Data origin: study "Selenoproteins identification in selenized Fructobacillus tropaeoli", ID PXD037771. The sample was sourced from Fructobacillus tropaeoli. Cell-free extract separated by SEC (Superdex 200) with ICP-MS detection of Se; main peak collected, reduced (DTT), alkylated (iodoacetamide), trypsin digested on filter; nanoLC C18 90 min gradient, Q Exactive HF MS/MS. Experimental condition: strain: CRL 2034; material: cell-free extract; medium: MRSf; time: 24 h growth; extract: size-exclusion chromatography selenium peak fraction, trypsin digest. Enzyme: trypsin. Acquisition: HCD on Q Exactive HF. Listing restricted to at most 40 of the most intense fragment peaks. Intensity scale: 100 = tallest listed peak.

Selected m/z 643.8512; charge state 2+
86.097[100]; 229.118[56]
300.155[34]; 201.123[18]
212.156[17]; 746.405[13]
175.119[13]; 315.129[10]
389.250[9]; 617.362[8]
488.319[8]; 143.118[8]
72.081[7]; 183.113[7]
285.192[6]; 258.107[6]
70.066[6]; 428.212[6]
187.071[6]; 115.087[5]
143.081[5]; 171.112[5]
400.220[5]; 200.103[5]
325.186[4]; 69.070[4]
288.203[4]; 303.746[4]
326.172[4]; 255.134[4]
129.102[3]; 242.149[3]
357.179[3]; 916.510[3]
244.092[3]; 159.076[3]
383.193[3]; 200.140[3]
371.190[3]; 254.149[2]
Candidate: IDAAGIEEVTIR
Estimated probability: 0.99
PTMs: none
Error: +0.1 ppm
Bond coverage: 10 of 11
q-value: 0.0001
Protein: DNA-directed RNA polymerase subunit beta' (rpoC, A0A3F3H2A3)
Neutral mass: 1285.688 Da
Order taken from the database: I1-D2
Identified fragments: 175.119 = y1, 288.203 = y2, 389.250 = y3, 488.319 = y4, 617.362 = y5, 746.405 = y6, 916.510 = y8, 229.118 = b2, 300.155 = b3, 371.190 = b4, 428.212 = b5, 201.123 = a2, 400.220 = a5, 115.087 = int AA-28, 143.081 = int AA, 143.118 = int GI-28, 159.076 = int DA-28, 171.112 = int GI, 187.071 = int DA, 200.103 = int AAG, 242.149 = int AGI, 258.107 = int DAA, 315.129 = int DAAG, 72.081 = Imm-V, 86.097 = Imm-L/I